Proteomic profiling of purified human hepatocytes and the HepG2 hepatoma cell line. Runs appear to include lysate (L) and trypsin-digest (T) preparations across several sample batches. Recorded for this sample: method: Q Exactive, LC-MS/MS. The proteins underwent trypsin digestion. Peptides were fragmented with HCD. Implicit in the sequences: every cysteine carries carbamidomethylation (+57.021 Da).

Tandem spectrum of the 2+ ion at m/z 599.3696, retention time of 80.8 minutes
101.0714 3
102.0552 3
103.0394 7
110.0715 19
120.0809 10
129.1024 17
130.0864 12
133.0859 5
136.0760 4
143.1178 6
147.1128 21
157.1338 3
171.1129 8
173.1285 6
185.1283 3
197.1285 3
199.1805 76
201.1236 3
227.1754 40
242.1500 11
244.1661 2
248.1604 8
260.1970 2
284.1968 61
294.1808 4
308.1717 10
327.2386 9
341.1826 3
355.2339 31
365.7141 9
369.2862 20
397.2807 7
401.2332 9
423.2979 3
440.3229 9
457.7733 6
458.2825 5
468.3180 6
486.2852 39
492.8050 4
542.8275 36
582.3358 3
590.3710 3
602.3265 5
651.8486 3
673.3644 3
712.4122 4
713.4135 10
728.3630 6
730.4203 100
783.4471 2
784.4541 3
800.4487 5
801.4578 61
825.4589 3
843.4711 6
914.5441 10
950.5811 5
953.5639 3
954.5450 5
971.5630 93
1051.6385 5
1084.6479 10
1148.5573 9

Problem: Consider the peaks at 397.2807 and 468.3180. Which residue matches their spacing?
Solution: The distance between the peaks is 71.0373, which fits the residue mass of alanine (A), 71.0371.

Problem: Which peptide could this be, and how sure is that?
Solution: ILGLAPSRAATK
Estimated confidence: 99%

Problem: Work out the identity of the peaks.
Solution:
- 129.1024: y1-H2O
- 130.0864: y1-NH3
- 143.1178: int LG-CO
- 147.1128: y1
- 157.1338: int LA-CO
- 171.1129: int LG
- 185.1283: int LA
- 199.1805: a2
- 227.1754: b2
- 242.1500: int GLA
- 248.1604: y2
- 284.1968: b3
- 355.2339: int LGLA
- 365.7141: y7++
- 369.2862: a4
- 397.2807: b4
- 401.2332: y8++
- 440.3229: a5
- 457.7733: y9++
- 468.3180: b5
- 486.2852: y10++
- 542.8275: y11++
- 712.4122: y7-H2O
- 730.4203: y7
- 783.4471: y8-H2O
- 801.4578: y8
- 914.5441: y9
- 950.5811: b10
- 954.5450: y10-NH3
- 971.5630: y10
- 1084.6479: y11

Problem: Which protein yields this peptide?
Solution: Calcium load-activated calcium channel (TMCO1, Q9UM00), residues 212 to 223.

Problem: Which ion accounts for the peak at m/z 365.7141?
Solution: Identity of m/z 365.7141: y7++ - the last 7 residues (PSRAATK), charge 2+.

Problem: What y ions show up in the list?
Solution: y1, y2, y7, y8, y9, y10 and y11.

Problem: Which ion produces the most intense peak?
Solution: m/z 730.4203 represents y7, namely the last 7 residues (PSRAATK), charge 1+.